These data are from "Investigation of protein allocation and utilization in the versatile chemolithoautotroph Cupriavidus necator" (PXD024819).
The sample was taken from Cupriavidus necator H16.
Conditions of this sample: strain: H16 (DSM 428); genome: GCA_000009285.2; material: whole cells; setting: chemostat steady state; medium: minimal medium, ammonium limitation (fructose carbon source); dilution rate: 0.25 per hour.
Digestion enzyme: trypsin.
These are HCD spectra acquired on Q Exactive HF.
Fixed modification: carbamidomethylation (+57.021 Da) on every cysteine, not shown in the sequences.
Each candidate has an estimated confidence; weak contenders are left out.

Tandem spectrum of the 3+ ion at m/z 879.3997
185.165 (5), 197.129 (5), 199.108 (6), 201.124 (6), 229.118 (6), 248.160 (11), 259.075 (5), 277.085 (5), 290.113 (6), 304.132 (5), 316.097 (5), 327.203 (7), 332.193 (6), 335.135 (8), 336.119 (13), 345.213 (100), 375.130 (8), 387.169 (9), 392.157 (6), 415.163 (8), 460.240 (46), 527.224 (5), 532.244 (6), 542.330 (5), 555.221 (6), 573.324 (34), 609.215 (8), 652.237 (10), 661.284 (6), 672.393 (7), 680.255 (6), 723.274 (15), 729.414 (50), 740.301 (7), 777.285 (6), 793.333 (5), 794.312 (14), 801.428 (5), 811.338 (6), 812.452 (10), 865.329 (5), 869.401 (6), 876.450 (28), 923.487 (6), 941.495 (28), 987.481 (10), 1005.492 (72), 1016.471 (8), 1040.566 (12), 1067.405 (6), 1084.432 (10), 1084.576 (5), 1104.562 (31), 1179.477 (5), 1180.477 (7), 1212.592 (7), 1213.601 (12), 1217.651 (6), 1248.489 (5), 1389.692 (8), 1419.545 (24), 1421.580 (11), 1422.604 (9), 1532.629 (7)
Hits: {"GNYGYNAASGEYGDLVEM[+15.9949]GVLDPTK": "99%"}
Modified residues: oxidation on M18
Molecular formula: C114H170N28O42S
Precursor error: +0.9 ppm
Backbone bonds with an ion: 17 of 24
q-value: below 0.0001
Protein: Chaperonin GroEL (groEL, Q0KDR7)
Residues: 474-498
Measured neutral mass: 2635.177 Da
Matched peaks: 248.16 [y2 +TK], 345.21 [y3 +P], 460.24 [y4 +D], 573.32 [y5 +L], 672.39 [y6 +V], 729.41 [y7 +G], 876.45 [y8 +M[+15.9949]], 1005.49 [y9 +E], 1104.56 [y10 +V], 1217.65 [y11 +L], 1389.69 [y13 +GD], 335.14 [b3 +GNY], 392.16 [b4 +G], 555.22 [b5 +Y], 740.30 [b7 +NA], 811.34 [b8 +A], 1084.43 [b11 +SGE], 1419.55 [b14 +YGD], 1532.63 [b15 +L], 327.20 [y3-H2O], 812.45 [y8-CH4SO], 941.50 [y9-CH4SO], 987.48 [y9-H2O], 1040.57 [y10-CH4SO], 375.13 [b4-NH3], 652.24 [b6-NH3], 723.27 [b7-NH3], 793.33 [b8-H2O], 794.31 [b8-NH3], 1067.41 [b11-NH3], 527.22 [a5], 199.11 [int. PT], 201.12 [int. DL-CO], 229.12 [int. DL], 259.08 [int. EM[+15.9949]-H2O], 277.09 [int. EM[+15.9949]], 304.13 [int. M[+15.9949]GV], 336.12 [int. YGD]